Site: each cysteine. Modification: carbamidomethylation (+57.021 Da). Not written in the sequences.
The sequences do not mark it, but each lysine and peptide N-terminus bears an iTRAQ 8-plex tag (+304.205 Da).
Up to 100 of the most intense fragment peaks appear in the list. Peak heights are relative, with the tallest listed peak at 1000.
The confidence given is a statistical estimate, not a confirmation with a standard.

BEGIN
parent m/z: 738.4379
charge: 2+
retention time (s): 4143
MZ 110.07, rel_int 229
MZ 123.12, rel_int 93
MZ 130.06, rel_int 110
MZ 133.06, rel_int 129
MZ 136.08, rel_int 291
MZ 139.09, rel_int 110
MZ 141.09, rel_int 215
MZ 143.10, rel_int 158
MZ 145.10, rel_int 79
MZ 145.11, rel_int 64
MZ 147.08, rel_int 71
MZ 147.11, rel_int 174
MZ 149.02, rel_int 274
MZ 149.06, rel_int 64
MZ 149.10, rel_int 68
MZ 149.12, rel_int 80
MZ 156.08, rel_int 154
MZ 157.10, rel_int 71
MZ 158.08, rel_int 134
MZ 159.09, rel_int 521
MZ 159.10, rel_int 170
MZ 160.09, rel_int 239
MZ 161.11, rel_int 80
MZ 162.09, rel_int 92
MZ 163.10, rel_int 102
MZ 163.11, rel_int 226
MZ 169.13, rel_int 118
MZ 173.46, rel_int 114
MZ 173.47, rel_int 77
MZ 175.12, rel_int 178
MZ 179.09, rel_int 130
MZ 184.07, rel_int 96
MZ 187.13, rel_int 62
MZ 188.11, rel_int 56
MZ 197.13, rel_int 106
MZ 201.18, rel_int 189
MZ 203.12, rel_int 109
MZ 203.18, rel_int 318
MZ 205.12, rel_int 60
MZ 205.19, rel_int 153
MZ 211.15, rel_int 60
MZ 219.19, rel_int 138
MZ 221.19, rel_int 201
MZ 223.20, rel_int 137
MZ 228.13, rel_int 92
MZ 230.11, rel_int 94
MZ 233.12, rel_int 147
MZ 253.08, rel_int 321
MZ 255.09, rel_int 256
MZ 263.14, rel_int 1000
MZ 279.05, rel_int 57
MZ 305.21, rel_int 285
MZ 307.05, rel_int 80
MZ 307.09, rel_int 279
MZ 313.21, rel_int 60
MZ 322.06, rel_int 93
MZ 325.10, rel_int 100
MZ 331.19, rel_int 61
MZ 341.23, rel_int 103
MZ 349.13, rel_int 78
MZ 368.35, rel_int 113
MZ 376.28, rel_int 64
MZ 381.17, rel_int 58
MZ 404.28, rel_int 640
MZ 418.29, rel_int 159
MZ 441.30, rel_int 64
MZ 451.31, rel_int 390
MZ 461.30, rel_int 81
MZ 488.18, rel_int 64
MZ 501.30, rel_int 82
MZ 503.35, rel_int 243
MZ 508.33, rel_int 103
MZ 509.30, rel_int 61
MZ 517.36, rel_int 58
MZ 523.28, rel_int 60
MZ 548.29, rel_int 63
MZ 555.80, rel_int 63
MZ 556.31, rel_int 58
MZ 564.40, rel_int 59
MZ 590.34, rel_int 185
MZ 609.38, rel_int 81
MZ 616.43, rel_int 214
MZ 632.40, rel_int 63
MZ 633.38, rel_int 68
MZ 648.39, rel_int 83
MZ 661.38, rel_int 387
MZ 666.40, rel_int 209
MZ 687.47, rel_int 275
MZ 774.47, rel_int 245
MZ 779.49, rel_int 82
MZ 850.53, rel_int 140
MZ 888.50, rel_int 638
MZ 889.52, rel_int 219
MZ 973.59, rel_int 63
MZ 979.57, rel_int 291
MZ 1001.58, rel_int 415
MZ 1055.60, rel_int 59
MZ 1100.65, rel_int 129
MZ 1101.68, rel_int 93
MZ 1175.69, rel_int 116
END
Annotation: 263.14 -> y2, 376.28 -> a1, 404.28 -> b1, 461.30 -> b2, 590.34 -> b3, 633.38 -> a4, 661.38 -> b4, 774.47 -> b5, 888.50 -> b6, 973.59 -> a7, 1001.58 -> b7, 1100.65 -> b8
Top candidate: VGEAINLVIPF - 0.99
Modifications: only the fixed ones; Error: -6.1 ppm; Intensity explained: 25%; Cleavages seen: 9 of 10; Termini: one end was not made by the enzyme; Residues whose order the peaks leave open: P10-F11

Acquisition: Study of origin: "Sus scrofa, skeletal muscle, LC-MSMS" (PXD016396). The analysed material came from Sus scrofa domesticus. Sample conditions: run type: fraction series; strain: Duroc x Landrace x Large White crossbred; material: longissimus dorsi skeletal muscle; multiplexed diets: control (1.31% lysine), lysine deficiency (0.83% lysine), lysine rescue, pooled reference; fraction: 10. Proteins were cut into peptides with trypsin. Spectra were recorded on Orbitrap Fusion using HCD fragmentation.